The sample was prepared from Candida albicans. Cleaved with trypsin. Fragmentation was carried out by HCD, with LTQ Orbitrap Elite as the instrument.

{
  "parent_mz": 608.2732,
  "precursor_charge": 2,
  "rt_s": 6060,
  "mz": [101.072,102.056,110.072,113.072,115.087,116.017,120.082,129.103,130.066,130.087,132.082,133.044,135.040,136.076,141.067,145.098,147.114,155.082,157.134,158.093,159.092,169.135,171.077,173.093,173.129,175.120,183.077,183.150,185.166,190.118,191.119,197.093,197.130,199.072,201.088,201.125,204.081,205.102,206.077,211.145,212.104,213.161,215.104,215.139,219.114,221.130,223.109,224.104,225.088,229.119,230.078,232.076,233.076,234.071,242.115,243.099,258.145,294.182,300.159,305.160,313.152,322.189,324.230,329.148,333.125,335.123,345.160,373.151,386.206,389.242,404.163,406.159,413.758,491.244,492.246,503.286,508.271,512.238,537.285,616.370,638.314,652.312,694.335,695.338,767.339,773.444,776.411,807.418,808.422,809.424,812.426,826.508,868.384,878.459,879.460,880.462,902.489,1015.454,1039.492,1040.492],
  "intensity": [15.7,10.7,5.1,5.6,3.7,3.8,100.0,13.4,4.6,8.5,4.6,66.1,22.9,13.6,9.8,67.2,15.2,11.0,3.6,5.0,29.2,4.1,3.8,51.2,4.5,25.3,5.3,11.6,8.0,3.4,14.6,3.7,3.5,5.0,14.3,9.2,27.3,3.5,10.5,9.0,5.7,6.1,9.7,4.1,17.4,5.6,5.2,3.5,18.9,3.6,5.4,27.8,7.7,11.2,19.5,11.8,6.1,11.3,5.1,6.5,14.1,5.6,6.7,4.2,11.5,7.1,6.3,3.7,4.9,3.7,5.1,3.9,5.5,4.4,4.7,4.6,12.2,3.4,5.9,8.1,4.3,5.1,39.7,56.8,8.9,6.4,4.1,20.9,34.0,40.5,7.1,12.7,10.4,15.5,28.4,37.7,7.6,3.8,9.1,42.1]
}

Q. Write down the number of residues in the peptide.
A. 10 residues.

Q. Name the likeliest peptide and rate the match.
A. EAFTDDGWFK
Chance of being right: 99%
Next best: nothing close

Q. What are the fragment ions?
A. a_1 at 102.06, imm F at 120.08, y_1-H2O at 129.10, y_1-NH3 at 130.09, y_1 at 147.11, imm W at 159.09, a_2 at 173.09, b_2-H2O at 183.08, b_2 at 201.09, y_2 at 294.18, y_4 at 537.29, y_5 at 652.31, y_6 at 767.34, y_7 at 868.38, y_8 at 1015.45

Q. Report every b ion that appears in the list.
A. b2.

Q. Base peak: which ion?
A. The signal at m/z 120.082 corresponds to imm F, namely the immonium ion of phenylalanine.

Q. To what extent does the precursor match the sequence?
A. The computed m/z is 608.2695; the error is therefore +6.1 ppm.

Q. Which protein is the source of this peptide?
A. Long-chain fatty acid-CoA ligase (FAA4, A0A1D8PU56), residues 524 to 533.